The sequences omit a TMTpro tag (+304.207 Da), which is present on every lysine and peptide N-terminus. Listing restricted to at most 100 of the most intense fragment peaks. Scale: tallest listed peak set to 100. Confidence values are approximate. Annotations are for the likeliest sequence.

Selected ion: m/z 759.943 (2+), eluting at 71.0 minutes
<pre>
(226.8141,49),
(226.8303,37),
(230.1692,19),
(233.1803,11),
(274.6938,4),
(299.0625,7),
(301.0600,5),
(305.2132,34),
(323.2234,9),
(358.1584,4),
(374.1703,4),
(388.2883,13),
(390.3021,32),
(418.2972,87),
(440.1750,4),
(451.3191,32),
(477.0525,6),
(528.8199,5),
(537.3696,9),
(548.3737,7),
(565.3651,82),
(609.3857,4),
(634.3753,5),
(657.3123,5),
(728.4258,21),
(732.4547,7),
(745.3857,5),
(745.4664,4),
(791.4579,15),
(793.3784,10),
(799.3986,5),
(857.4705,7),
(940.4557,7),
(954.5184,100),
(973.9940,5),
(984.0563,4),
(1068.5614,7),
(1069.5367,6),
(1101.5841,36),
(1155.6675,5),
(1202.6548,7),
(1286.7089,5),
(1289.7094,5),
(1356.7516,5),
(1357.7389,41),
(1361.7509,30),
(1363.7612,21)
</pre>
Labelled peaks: 954.5184: b5; 418.2972: b1; 565.3651: b2; 1101.5841: y6; 305.2132: cleaved tag; 451.3191: y1; 390.3021: a1; 728.4258: y3; 791.4579: b4; 537.3696: a2; 857.4705: y4; 1068.5614: b6; 374.1703: internal FPE
Top hit: LFPEYNK
Confidence: confident
Other contenders: none in contention
Modified residues: only the fixed ones; Bond coverage: 6 of 6; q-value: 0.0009; Taxon: Bdellovibrio bacteriovorus; Order not fixed by the main ion series: none

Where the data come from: The analysed material came from Bdellovibrio bacteriovorus HD100. Sample conditions: strain: HD100 and K-12 MG1655; material: cell pellet; genotype: wild type; medium: Ca/HEPES buffer. Digestion of the proteins employed trypsin. Instrument for these spectra: Orbitrap Fusion Lumos.